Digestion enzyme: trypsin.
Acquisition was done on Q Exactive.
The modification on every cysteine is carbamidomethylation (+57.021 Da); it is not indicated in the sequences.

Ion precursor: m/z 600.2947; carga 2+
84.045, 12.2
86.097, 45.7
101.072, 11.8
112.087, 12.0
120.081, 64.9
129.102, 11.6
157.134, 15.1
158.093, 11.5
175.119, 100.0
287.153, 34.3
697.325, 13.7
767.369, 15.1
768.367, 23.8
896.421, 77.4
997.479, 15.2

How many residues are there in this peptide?
It contains 9 residues.

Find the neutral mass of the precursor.
Result 1198.575 Da; calc: (m/z − 1.00728) × 2.

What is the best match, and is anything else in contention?
FRETYAQER
Assignment confidence: very strong, 99%
Runners-up: none

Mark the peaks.
immonium E-H2O at 84.045, immonium Q at 101.072, immonium R-NH3 at 112.087, immonium F at 120.081, y1-NH3 at 158.093, y1 at 175.119, b2-NH3 at 287.153, b5 at 697.325, y6 at 767.369, b6 at 768.367, b7 at 896.421

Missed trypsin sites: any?
Cleavage did not occur after R2; the total is 1.

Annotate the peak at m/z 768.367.
The identity of the m/z 768.367 peak is b6: the first 6 residues (FRETYA), charge 1+.